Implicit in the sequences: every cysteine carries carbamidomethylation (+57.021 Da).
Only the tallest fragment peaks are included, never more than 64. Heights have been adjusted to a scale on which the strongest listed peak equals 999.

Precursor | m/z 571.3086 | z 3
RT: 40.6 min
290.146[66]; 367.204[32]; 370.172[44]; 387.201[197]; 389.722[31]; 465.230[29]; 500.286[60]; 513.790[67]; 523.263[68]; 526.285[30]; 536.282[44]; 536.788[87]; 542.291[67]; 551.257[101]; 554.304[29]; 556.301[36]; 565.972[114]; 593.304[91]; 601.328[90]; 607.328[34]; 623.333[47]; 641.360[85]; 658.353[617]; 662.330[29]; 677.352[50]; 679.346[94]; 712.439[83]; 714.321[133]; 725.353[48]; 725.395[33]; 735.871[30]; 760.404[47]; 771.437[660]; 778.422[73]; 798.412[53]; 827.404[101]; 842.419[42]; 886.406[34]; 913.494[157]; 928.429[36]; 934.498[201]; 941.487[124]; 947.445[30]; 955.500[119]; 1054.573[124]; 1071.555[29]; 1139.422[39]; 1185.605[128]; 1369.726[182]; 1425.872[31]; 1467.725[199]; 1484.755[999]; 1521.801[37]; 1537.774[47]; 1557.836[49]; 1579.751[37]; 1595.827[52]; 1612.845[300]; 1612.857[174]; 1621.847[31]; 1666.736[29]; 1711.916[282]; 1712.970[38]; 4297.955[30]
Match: VKDALNHYLGTIPDR, probability 0.99
Matched intensity: 70%; Bonds covered: 12 of 14; Source protein: SMB domain-containing protein (EDS130_LOCUS8842, A0A813YC14); Protein positions: 171-185; Neutral mass: 1710.904 Da
Peak assignments:
- y13, 1484.755
- y7, 771.437
- y6, 658.353
- y14, 1612.845
- prec, 1711.916
- y8, 934.498
- y13-NH3, 1467.725
- y3, 387.201
- y12, 1369.726
- a8, 913.494
- y10, 1185.605
- b9, 1054.573
- b8, 941.487
- y10++, 593.304
- y5, 601.328
- b6, 641.360
- b7, 778.422
- y2, 290.146
- y4, 500.286
- y14-NH3++, 798.412
- y14-NH3, 1595.827
- b7-H2O, 760.404
- y9++, 536.282
- y3-NH3, 370.172
- b10++, 556.301
- y9, 1071.555

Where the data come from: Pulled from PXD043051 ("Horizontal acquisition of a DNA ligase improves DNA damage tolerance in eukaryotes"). Material from Adineta vaga was analysed. Recorded for this sample: material: whole animal soluble protein extract. The peptides come from proteins digested with trypsin. Data were collected on timsTOF Pro.